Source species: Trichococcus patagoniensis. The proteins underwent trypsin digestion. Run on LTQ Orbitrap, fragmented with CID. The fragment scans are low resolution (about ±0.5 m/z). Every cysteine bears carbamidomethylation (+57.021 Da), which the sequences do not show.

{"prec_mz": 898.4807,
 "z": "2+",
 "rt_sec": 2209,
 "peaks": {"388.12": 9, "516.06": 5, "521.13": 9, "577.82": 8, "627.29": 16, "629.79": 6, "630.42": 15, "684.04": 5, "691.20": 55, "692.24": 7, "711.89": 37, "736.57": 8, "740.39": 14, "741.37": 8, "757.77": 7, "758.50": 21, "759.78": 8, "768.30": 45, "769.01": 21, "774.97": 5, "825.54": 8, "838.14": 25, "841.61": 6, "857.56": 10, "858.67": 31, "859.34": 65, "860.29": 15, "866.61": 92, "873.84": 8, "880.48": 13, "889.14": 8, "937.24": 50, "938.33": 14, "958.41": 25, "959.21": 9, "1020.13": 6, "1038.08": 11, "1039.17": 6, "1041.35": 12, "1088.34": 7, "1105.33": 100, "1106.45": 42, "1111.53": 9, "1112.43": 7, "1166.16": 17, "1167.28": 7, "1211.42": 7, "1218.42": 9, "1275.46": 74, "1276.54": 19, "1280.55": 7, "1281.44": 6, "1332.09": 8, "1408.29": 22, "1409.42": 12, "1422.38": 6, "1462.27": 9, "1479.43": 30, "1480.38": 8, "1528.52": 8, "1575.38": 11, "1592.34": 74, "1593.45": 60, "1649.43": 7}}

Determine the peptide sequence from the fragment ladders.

Precursor (2+) at m/z 898.4807: neutral mass 1794.947 Da.

Stepping through the y ions from the C-terminus, beginning from water plus a proton (19.018):
y 388.12: +369.10 = a gap of unknown composition
y 516.06: +127.94 = K/Q
y 630.42: +114.36 = N
y 859.34: +228.92 = a mass that would fit D + N, or K/Q + T
y 958.41: +99.07 = V
y 1105.33: +146.92 = maybe F, or M(+15.99)
y 1218.42: +113.09 = L/I
y 1275.46: +57.04 = G
y 1422.38: +146.92 = maybe F, or M(+15.99)
Going from the last y ion to the whole peptide (MH+): 373.57 = a gap of unknown composition

The b ions, taken from the N-terminus, build up from a proton (1.007):
b 521.13: +520.12 = a gap of unknown composition
b 577.82: +56.69 = G
b 691.20: +113.38 = L/I
b 838.14: +146.94 = maybe F, or M(+15.99)
b 937.24: +99.10 = V
b 1038.08: +100.84 = T
b 1166.16: +128.08 = K/Q
b 1280.55: +114.39 = N
b 1408.29: +127.74 = K/Q
b 1479.43: +71.14 = A
b 1649.43: +170.00 = a mass that would fit A + V, or G + L/I
Last b ion to whole peptide (MH+, less water): 128.51 = K/Q

These singly charged ions give only part of the sequence: {373.57}{146.92}GL{146.94}VT(K/Q)N(K/Q)A{170.00}(K/Q). L = Leu or Ile.

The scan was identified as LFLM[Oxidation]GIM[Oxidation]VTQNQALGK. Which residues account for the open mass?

- LFL: calculated 373.237, observed 373.57
- M[Oxidation]: calculated 147.035, observed 146.92
- M[Oxidation]: calculated 147.035, observed 146.94
- LG: calculated 170.106, observed 170.00
Calculated mass 1794.937 Da; observed 1794.947 Da.

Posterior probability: 99%
Fragment matches: 1105.33 = y10, 1275.46 = y12, 859.34 = y8, 691.20 = b6, 937.24 = b8, 768.30 = y14 2+, 1106.45 = y10 isotope, 711.89 = y13 2+, 1479.43 = b13, 838.14 = b7, 958.41 = y9, 1408.29 = b12, 1276.54 = y12 isotope, 1166.16 = b10, 630.42 = y6, 860.29 = y8 isotope, 938.33 = b8 isotope, 1409.42 = b12 isotope, 1038.08 = b9, 521.13 = b4, 959.21 = y9 isotope, 1218.42 = y11, 388.12 = y4, 577.82 = b5, 1480.38 = b13 isotope, 889.14 = p-H2O 2+, 692.24 = b6 isotope, 1167.28 = b10 isotope, 1280.55 = b11, 1088.34 = y10-NH3, 1649.43 = b15, 1039.17 = b9 isotope, 1422.38 = y13, 1020.13 = b9-H2O, 841.61 = y15 2+, 1281.44 = b11 isotope, 516.06 = y5